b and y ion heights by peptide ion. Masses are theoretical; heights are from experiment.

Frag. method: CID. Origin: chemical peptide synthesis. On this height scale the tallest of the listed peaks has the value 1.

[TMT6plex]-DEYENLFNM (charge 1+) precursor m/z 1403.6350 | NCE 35
#1 m/z: 474.240, rel: 0.12, ion: b2
#2 m/z: 637.303, rel: 0.12, ion: b3
#3 m/z: 766.346, rel: 0.34, ion: b4
#4 m/z: 767.339, rel: 0.02, ion: y6
#5 m/z: 880.389, rel: 0.62, ion: b5
#6 m/z: 993.473, rel: 1.00, ion: b6
#7 m/z: 1059.445, rel: 0.01, ion: y8
#8 m/z: 1140.541, rel: 0.90, ion: b7
#9 m/z: 1254.584, rel: 0.77, ion: b8

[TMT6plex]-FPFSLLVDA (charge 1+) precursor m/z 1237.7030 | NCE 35
#1 m/z: 377.239, rel: 0.05, ion: b1
#2 m/z: 530.318, rel: 0.02, ion: y5
#3 m/z: 621.360, rel: 0.06, ion: b3
#4 m/z: 708.392, rel: 0.14, ion: b4
#5 m/z: 821.476, rel: 0.32, ion: b5
#6 m/z: 861.472, rel: 0.12, ion: y8
#7 m/z: 934.560, rel: 0.70, ion: b6
#8 m/z: 1033.628, rel: 0.76, ion: b7
#9 m/z: 1148.655, rel: 1.00, ion: b8

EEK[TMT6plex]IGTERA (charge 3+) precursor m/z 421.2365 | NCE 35
#1 m/z: 238.627, rel: 0.01, ion: y4++
#2 m/z: 246.156, rel: 0.03, ion: y2
#3 m/z: 259.092, rel: 0.03, ion: b2
#4 m/z: 267.138, rel: 0.06, ion: y5++
#5 m/z: 308.679, rel: 0.06, ion: b3++
#6 m/z: 323.680, rel: 0.11, ion: y6++
#7 m/z: 365.221, rel: 0.35, ion: b4++
#8 m/z: 375.199, rel: 0.11, ion: y3
#9 m/z: 393.732, rel: 0.09, ion: b5++
#10 m/z: 444.255, rel: 0.03, ion: b6++
#11 m/z: 476.246, rel: 0.20, ion: y4
#12 m/z: 502.309, rel: 0.17, ion: y7++
#13 m/z: 508.777, rel: 0.05, ion: b7++
#14 m/z: 533.268, rel: 1.00, ion: y5
#15 m/z: 566.830, rel: 0.01, ion: y8++
#16 m/z: 586.827, rel: 0.05, ion: b8++
#17 m/z: 616.350, rel: 0.38, ion: b3
#18 m/z: 646.352, rel: 0.13, ion: y6

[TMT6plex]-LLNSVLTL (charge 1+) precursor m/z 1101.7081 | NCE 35
#1 m/z: 343.254, rel: 0.06, ion: b1
#2 m/z: 456.338, rel: 0.12, ion: b2
#3 m/z: 570.381, rel: 0.20, ion: b3
#4 m/z: 657.413, rel: 0.41, ion: b4
#5 m/z: 756.482, rel: 0.84, ion: b5
#6 m/z: 759.461, rel: 0.01, ion: y7
#7 m/z: 869.566, rel: 1.00, ion: b6
#8 m/z: 970.613, rel: 0.85, ion: b7

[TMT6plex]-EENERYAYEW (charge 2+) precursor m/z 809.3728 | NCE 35
#1 m/z: 359.213, rel: 0.10, ion: b1
#2 m/z: 444.225, rel: 0.12, ion: b5++
#3 m/z: 488.255, rel: 0.11, ion: b2
#4 m/z: 508.727, rel: 0.03, ion: y7++
#5 m/z: 525.756, rel: 0.06, ion: b6++
#6 m/z: 561.275, rel: 0.12, ion: b7++
#7 m/z: 565.749, rel: 0.01, ion: y8++
#8 m/z: 568.240, rel: 0.01, ion: y4
#9 m/z: 602.298, rel: 0.09, ion: b3
#10 m/z: 630.270, rel: 0.03, ion: y9++
#11 m/z: 642.807, rel: 0.31, ion: b8++
#12 m/z: 707.328, rel: 1.00, ion: b9++
#13 m/z: 731.341, rel: 0.26, ion: b4
#14 m/z: 887.442, rel: 0.26, ion: b5
#15 m/z: 1016.447, rel: 0.06, ion: y7
#16 m/z: 1121.542, rel: 0.05, ion: b7
#17 m/z: 1130.490, rel: 0.16, ion: y8
#18 m/z: 1259.533, rel: 0.10, ion: y9
#19 m/z: 1284.606, rel: 0.05, ion: b8
#20 m/z: 1413.648, rel: 0.03, ion: b9

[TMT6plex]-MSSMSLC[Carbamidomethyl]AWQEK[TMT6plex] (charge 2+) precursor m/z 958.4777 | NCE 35
#1 m/z: 361.211, rel: 0.10, ion: b1
#2 m/z: 376.276, rel: 1.00, ion: y1
#3 m/z: 448.243, rel: 0.08, ion: b2
#4 m/z: 505.318, rel: 0.16, ion: y2
#5 m/z: 525.766, rel: 0.03, ion: y6++
#6 m/z: 535.275, rel: 0.11, ion: b3
#7 m/z: 582.308, rel: 0.07, ion: y7++
#8 m/z: 625.824, rel: 0.06, ion: y8++
#9 m/z: 633.377, rel: 0.18, ion: y3
#10 m/z: 666.315, rel: 0.15, ion: b4
#11 m/z: 734.860, rel: 0.14, ion: y10++
#12 m/z: 753.347, rel: 0.36, ion: b5
#13 m/z: 778.376, rel: 0.04, ion: y11++
#14 m/z: 819.456, rel: 0.35, ion: y4
#15 m/z: 866.431, rel: 0.32, ion: b6
#16 m/z: 890.493, rel: 0.51, ion: y5
#17 m/z: 1026.462, rel: 0.29, ion: b7
#18 m/z: 1050.524, rel: 0.42, ion: y6
#19 m/z: 1097.499, rel: 0.33, ion: b8
#20 m/z: 1163.608, rel: 0.20, ion: y7
#21 m/z: 1250.640, rel: 0.28, ion: y8
#22 m/z: 1283.578, rel: 0.24, ion: b9
#23 m/z: 1381.681, rel: 0.20, ion: y9
#24 m/z: 1411.637, rel: 0.17, ion: b10
#25 m/z: 1468.713, rel: 0.17, ion: y10
#26 m/z: 1540.680, rel: 0.23, ion: b11
#27 m/z: 1555.745, rel: 0.23, ion: y11

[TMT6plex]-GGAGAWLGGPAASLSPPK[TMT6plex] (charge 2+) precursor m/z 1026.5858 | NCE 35
#1 m/z: 344.213, rel: 0.03, ion: b2
#2 m/z: 376.276, rel: 0.59, ion: y1
#3 m/z: 415.250, rel: 0.07, ion: b3
#4 m/z: 472.272, rel: 0.10, ion: b4
#5 m/z: 473.328, rel: 0.26, ion: y2
#6 m/z: 543.309, rel: 0.22, ion: b5
#7 m/z: 548.832, rel: 0.03, ion: y9++
#8 m/z: 570.381, rel: 1.00, ion: y3
#9 m/z: 577.343, rel: 0.02, ion: y10++
#10 m/z: 605.853, rel: 0.04, ion: y11++
#11 m/z: 657.413, rel: 0.42, ion: y4
#12 m/z: 662.395, rel: 0.03, ion: y12++
#13 m/z: 729.388, rel: 0.38, ion: b6
#14 m/z: 755.435, rel: 0.05, ion: y13++
#15 m/z: 770.497, rel: 0.10, ion: y5
#16 m/z: 819.464, rel: 0.04, ion: y15++
#17 m/z: 842.472, rel: 0.49, ion: b7
#18 m/z: 854.983, rel: 0.04, ion: y16++
#19 m/z: 857.529, rel: 0.23, ion: y6
#20 m/z: 883.494, rel: 0.03, ion: y17++
#21 m/z: 899.494, rel: 0.18, ion: b8
#22 m/z: 928.567, rel: 0.16, ion: y7
#23 m/z: 956.515, rel: 0.32, ion: b9
#24 m/z: 999.604, rel: 0.12, ion: y8
#25 m/z: 1053.568, rel: 0.02, ion: b10
#26 m/z: 1096.656, rel: 0.23, ion: y9
#27 m/z: 1124.605, rel: 0.12, ion: b11
#28 m/z: 1153.678, rel: 0.13, ion: y10
#29 m/z: 1195.642, rel: 0.22, ion: b12
#30 m/z: 1210.699, rel: 0.47, ion: y11
#31 m/z: 1282.674, rel: 0.13, ion: b13
#32 m/z: 1323.783, rel: 0.14, ion: y12
#33 m/z: 1395.758, rel: 0.28, ion: b14
#34 m/z: 1482.790, rel: 1.00, ion: b15
#35 m/z: 1509.863, rel: 0.08, ion: y13
#36 m/z: 1579.843, rel: 0.05, ion: b16
#37 m/z: 1580.900, rel: 0.05, ion: y14
#38 m/z: 1637.921, rel: 0.06, ion: y15
#39 m/z: 1676.896, rel: 0.07, ion: b17
#40 m/z: 1708.958, rel: 0.03, ion: y16

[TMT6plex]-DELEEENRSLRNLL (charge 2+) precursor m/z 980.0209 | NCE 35
#1 m/z: 345.197, rel: 0.22, ion: b1
#2 m/z: 474.240, rel: 0.12, ion: b2
#3 m/z: 493.299, rel: 0.03, ion: y8++
#4 m/z: 515.330, rel: 0.03, ion: y4
#5 m/z: 557.820, rel: 0.03, ion: y9++
#6 m/z: 587.324, rel: 0.12, ion: b3
#7 m/z: 622.801, rel: 0.06, ion: b8++
#8 m/z: 628.414, rel: 0.05, ion: y5
#9 m/z: 666.317, rel: 0.01, ion: b9++
#10 m/z: 686.863, rel: 0.06, ion: y11++
#11 m/z: 715.446, rel: 0.10, ion: y6
#12 m/z: 716.366, rel: 0.21, ion: b4
#13 m/z: 722.859, rel: 0.04, ion: b10++
#14 m/z: 743.405, rel: 0.20, ion: y12++
#15 m/z: 800.910, rel: 0.15, ion: b11++
#16 m/z: 807.926, rel: 1.00, ion: y13++
#17 m/z: 845.409, rel: 0.19, ion: b5
#18 m/z: 857.932, rel: 0.15, ion: b12++
#19 m/z: 871.547, rel: 0.06, ion: y7
#20 m/z: 914.474, rel: 0.64, ion: b13++
#21 m/z: 985.590, rel: 0.06, ion: y8
#22 m/z: 1088.495, rel: 0.04, ion: b7
#23 m/z: 1114.633, rel: 0.08, ion: y9
#24 m/z: 1243.675, rel: 0.09, ion: y10
#25 m/z: 1244.596, rel: 0.07, ion: b8
#26 m/z: 1331.628, rel: 0.02, ion: b9
#27 m/z: 1372.718, rel: 0.04, ion: y11
#28 m/z: 1444.712, rel: 0.01, ion: b10
#29 m/z: 1485.802, rel: 0.04, ion: y12
#30 m/z: 1614.845, rel: 0.11, ion: y13

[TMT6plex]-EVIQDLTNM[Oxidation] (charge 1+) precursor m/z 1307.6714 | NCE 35
#1 m/z: 458.281, rel: 0.12, ion: b2
#2 m/z: 571.365, rel: 0.19, ion: b3
#3 m/z: 699.424, rel: 0.22, ion: b4
#4 m/z: 737.313, rel: 0.01, ion: y6
#5 m/z: 814.451, rel: 1.00, ion: b5
#6 m/z: 850.398, rel: 0.02, ion: y7
#7 m/z: 927.535, rel: 0.52, ion: b6
#8 m/z: 949.466, rel: 0.01, ion: y8
#9 m/z: 1028.583, rel: 0.43, ion: b7
#10 m/z: 1142.625, rel: 0.51, ion: b8

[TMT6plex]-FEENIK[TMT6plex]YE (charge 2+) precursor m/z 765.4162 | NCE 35
#1 m/z: 377.239, rel: 0.13, ion: b1
#2 m/z: 506.281, rel: 0.25, ion: b2
#3 m/z: 512.779, rel: 0.02, ion: y6++
#4 m/z: 577.301, rel: 0.02, ion: y7++
#5 m/z: 610.358, rel: 1.00, ion: b6++
#6 m/z: 635.324, rel: 0.24, ion: b3
#7 m/z: 668.382, rel: 0.28, ion: y3
#8 m/z: 691.890, rel: 0.72, ion: b7++
#9 m/z: 749.367, rel: 0.27, ion: b4
#10 m/z: 781.466, rel: 0.09, ion: y4
#11 m/z: 862.451, rel: 0.22, ion: b5
#12 m/z: 895.509, rel: 0.27, ion: y5
#13 m/z: 1024.551, rel: 0.27, ion: y6
#14 m/z: 1153.594, rel: 0.23, ion: y7
#15 m/z: 1219.709, rel: 0.02, ion: b6